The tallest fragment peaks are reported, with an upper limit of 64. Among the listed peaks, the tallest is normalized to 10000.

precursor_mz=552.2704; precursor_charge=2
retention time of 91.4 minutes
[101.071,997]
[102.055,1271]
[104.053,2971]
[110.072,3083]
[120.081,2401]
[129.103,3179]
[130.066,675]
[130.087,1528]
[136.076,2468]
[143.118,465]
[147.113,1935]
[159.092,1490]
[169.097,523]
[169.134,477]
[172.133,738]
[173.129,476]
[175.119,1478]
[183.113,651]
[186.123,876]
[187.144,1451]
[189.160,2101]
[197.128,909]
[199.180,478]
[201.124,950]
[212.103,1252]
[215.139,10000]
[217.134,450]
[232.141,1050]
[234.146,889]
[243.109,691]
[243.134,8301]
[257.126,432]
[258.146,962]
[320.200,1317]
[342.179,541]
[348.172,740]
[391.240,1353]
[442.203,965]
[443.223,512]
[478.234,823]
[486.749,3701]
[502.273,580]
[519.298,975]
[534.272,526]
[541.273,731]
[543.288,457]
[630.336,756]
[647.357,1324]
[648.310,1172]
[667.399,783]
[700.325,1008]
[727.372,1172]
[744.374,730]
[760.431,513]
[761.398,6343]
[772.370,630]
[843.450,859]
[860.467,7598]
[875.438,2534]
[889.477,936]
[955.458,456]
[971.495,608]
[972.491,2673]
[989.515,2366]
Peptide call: MPNLNNWSK (very high)
Modified residues: none; Chemical formula: C48H74N14O14S; Calculated mass: 1102.5230 Da; Error: +3.0 ppm; Matched intensity: 30%; Bond coverage: 7 of 8; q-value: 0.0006; Stretches of unproven order: N6-W7
Peak labels: y1 +K at 147.113 | y2 +S at 234.146 | y4 +NW at 534.272 | y5 +N at 648.310 | y6 +L at 761.398 | y7 +N at 875.438 | y8 +P at 972.491 | y8²⁺ at 486.749 | y1-H2O at 129.103 | y1-NH3 at 130.087 | y6-NH3 at 744.374 | y8-NH3 at 955.458 | y8-NH3²⁺ at 478.234 | internal-NLN at 342.179 | imm. M at 104.053 | imm. W at 159.092

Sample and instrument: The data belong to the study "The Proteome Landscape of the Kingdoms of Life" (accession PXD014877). Sample conditions: organism: Gallus gallus; fraction: high-pH fraction 7. The enzyme used for digestion was trypsin. MS instrument: Q Exactive | fragmentation: HCD.